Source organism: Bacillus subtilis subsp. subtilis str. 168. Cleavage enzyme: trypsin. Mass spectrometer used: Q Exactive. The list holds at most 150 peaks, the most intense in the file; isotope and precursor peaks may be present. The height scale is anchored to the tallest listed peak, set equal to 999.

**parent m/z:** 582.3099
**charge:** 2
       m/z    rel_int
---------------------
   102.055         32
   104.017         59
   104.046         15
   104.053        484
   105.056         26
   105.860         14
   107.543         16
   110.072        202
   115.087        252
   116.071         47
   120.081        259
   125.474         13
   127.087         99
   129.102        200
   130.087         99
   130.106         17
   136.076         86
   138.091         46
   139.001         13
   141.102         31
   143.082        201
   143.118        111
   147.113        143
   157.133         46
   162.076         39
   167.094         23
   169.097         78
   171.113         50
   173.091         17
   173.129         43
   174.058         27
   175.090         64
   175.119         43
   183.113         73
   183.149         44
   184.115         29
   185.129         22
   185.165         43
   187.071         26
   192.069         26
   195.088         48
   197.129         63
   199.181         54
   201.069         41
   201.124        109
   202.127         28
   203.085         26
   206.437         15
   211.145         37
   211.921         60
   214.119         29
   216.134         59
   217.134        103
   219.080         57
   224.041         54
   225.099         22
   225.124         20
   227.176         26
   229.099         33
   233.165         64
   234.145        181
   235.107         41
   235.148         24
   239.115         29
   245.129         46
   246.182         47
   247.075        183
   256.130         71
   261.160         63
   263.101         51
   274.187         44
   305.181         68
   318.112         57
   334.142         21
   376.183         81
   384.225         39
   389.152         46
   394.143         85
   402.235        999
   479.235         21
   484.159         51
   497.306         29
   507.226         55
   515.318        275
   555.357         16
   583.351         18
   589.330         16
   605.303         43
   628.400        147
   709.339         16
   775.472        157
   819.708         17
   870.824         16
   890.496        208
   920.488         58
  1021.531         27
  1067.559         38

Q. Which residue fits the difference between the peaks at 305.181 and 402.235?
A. The match is proline (P): gap 97.054, residue mass 97.053.

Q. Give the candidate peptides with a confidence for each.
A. AAMDFILPASK
Posterior probability: 99%

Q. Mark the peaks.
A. 402.235 is y4, 104.053 is M immonium, 515.318 is y5, 120.081 is F immonium, 115.087 is a2, 890.496 is y8, 143.082 is b2, 129.102 is y1-H2O, 247.075 is int. MD, 234.145 is y2, 775.472 is y7, 628.400 is y6, 147.113 is y1, 130.087 is y1-NH3, 394.143 is int. MDF, 169.097 is int. PA, 256.130 is int. PAS, 305.181 is y3, 175.090 is int. AM-CO, 233.165 is int. FI-CO, 261.160 is int. FI, 216.134 is y2-H2O, 318.112 is int. AMD, 219.080 is int. MD-CO, 507.226 is int. MDFI, 199.181 is int. IL-CO, 263.101 is int. DF, 389.152 is b4, 183.149 is int. LP-CO, 235.107 is int. DF-CO, 384.225 is y4-H2O, 211.145 is int. LP, 141.102 is int. PA-CO, 497.306 is y5-H2O, 1021.531 is y9, 227.176 is int. IL, 105.056 is M immonium M+1, 203.085 is int. AM, 235.148 is y2 M+1, 130.106 is y1-H2O M+1

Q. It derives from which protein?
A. Coproporphyrinogen III oxidase (cgoX, P32397), residues 135 to 145.